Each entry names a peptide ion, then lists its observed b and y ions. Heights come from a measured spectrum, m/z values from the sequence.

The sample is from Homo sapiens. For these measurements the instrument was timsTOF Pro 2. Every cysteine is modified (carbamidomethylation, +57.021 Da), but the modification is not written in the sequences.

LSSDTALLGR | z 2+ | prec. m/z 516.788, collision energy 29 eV
1. 458.309 67 "y4"
2. 504.230 54 "b5"
3. 529.346 88 "y5"
4. 630.393 100 "y6"
5. 745.420 67 "y7"
6. 832.452 83 "y8"
7. 919.484 75 "y9"

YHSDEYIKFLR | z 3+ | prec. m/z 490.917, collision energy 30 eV
1. 301.130 12 "b2"
2. 435.271 65 "y3"
3. 563.366 24 "y4"
4. 632.231 28 "b5"
5. 795.294 29 "b6"
6. 839.514 100 "y6"
7. 908.378 62 "b7"

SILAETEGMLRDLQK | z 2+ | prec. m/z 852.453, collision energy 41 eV
1. 201.123 50 "b2"
2. 314.207 100 "b3"
3. 385.245 18 "b4"
4. 388.255 17 "y3"
5. 503.282 43 "y4"
6. 514.287 47 "b5"
7. 801.399 37 "b8"
8. 960.530 82 "y8"
9. 1190.620 17 "y10"
10. 1319.662 43 "y11"
11. 1390.699 17 "y12"

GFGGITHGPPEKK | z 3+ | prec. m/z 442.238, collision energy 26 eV
1. 275.208 50 "y2"
2. 501.303 56 "y4"
3. 503.788 44 "y9^2+"
4. 532.298 100 "y10^2+"
5. 560.809 87 "y11^2+"
6. 598.356 34 "y5"
7. 655.377 51 "y6"
8. 670.331 37 "b7"
9. 792.436 16 "y7"

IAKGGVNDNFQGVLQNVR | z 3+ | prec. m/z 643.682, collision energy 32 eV
1. 370.245 29 "b4"
2. 427.266 17 "b5"
3. 508.762 71 "b10^2+"
4. 516.289 74 "y4"
5. 526.335 100 "b6"
6. 629.373 36 "y5"
7. 728.441 35 "y6"
8. 755.405 31 "b8"
9. 785.463 32 "y7"
10. 869.448 51 "b9"
11. 908.477 35 "y17^2+"
12. 913.521 15 "y8"
13. 1016.516 65 "b10"
14. 1201.596 31 "b12"

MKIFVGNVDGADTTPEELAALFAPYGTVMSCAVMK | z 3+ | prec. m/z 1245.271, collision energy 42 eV
1. 278.153 43 "y2"
2. 672.311 15 "y12^2+"
3. 838.403 49 "b16^2+"
4. 959.467 33 "b18^2+"
5. 1004.523 51 "b9"
6. 1026.478 39 "y9"
7. 1030.504 28 "b20^2+"
8. 1083.500 15 "y10"
9. 1087.046 48 "b21^2+"
10. 1143.054 44 "y21^2+"
11. 1160.580 97 "b22^2+"
12. 1196.099 61 "b23^2+"
13. 1244.625 35 "b24^2+"
14. 1246.563 100 "y11"
15. 1247.609 80 "b12"
16. 1326.157 19 "b25^2+"
17. 1343.616 13 "y12"
18. 1414.653 20 "y13"
19. 1423.158 31 "y27^2+"
20. 1454.725 49 "b28^2+"
21. 1561.721 13 "y14"
22. 1675.800 56 "b16"

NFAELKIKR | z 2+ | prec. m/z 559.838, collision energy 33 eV
1. 262.119 39 "b2"
2. 303.214 42 "y2"
3. 333.156 85 "b3"
4. 416.298 100 "y3"
5. 544.393 33 "y4"
6. 657.477 33 "y5"
7. 786.520 32 "y6"
8. 857.557 65 "y7"
9. 1004.625 95 "y8"

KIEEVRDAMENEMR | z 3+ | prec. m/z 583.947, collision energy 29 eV
1. 242.186 17 "b2"
2. 306.159 89 "y2"
3. 435.738 44 "b7^2+"
4. 471.256 80 "b8^2+"
5. 549.245 36 "y4"
6. 601.298 74 "b10^2+"
7. 625.784 51 "y10^2+"
8. 678.288 56 "y5"
9. 690.306 34 "y11^2+"
10. 754.827 57 "y12^2+"
11. 809.328 31 "y6"
12. 811.369 100 "y13^2+"
13. 880.365 60 "y7"

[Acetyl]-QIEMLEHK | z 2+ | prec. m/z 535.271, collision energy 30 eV
1. 284.160 45 "b2"
2. 284.172 73 "y2"
3. 413.203 85 "b3"
4. 526.298 100 "y4"
5. 657.328 89 "b5"
6. 786.381 74 "y6"